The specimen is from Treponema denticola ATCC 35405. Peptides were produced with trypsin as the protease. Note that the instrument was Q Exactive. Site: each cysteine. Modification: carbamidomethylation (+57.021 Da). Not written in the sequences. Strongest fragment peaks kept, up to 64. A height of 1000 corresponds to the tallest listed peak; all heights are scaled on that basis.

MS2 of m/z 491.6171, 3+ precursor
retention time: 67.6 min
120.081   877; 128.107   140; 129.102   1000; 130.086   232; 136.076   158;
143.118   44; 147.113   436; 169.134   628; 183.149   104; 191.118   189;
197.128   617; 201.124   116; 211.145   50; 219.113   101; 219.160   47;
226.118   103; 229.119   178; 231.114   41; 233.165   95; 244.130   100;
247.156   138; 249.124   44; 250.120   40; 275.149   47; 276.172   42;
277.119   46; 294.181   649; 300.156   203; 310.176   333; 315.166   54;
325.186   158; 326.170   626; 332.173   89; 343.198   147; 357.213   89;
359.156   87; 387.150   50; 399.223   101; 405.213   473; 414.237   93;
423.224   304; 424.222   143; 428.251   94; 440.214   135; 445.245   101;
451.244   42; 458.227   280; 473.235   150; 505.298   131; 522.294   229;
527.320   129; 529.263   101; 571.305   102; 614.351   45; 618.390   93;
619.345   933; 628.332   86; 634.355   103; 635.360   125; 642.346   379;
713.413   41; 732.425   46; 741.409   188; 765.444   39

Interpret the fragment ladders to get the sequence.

The uncharged mass of the precursor at m/z 491.6171 (3+) is 1471.829 Da.

We read the y series from the C-terminus, starting from water plus a proton (19.018):
y1 147.113: +128.095 = K
y2 294.181: +147.068 = F
y3 423.224: +129.043 = E
y4 522.294: +99.070 = V
y5 619.345: +97.051 = P
y6 732.425: +113.080 = L/I
Last y ion to MH+: 740.41 = a stretch of undetermined residues

Stepping through the b ions from the N-terminus, beginning from a proton (1.007):
b ion 343.198: +342.191 = a gap, perhaps R + W
b ion 458.227: +115.029 = D
b ion 571.305: +113.078 = L/I
b ion 642.346: +71.041 = A
b ion 741.409: +99.063 = V

Result: <gap 342.191>DLAVLPVEFK, incomplete where a mass is shown. Mass does not tell L from I, so L stands for either.

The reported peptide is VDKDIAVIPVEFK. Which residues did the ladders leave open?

The gap of 342.191 is VDK, calculated 342.190.
Calculated mass 1471.829 Da; observed 1471.829 Da.

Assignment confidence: 0.99
Peaks accounted for:
| m/z | ion |
|---|---|
| 120.081 | imm F |
| 129.102 | y1-H2O |
| 130.086 | y1-NH3 |
| 147.113 | y1 |
| 169.134 | PV-CO internal |
| 183.149 | IP-CO internal |
| 197.128 | PV internal |
| 201.124 | DI-CO internal |
| 211.145 | IP internal |
| 229.119 | DI internal |
| 244.130 | DK internal |
| 249.124 | EF-CO internal |
| 276.172 | y2-H2O |
| 277.119 | EF internal |
| 294.181 | y2 |
| 300.156 | DIA internal |
| 310.176 | y5^2 |
| 325.186 | b3-H2O |
| 326.170 | b3-NH3 |
| 343.198 | b3 |
| 357.213 | KDI internal |
| 359.156 | DKD internal |
| 399.223 | DIAV internal |
| 405.213 | y3-H2O |
| 423.224 | y3 |
| 428.251 | KDIA internal |
| 440.214 | b4-H2O |
| 458.227 | b4 |
| 522.294 | y4 |
| 571.305 | b5 |
| 614.351 | a6 |
| 619.345 | y5 |
| 642.346 | b6 |
| 732.425 | y6 |
| 741.409 | b7 |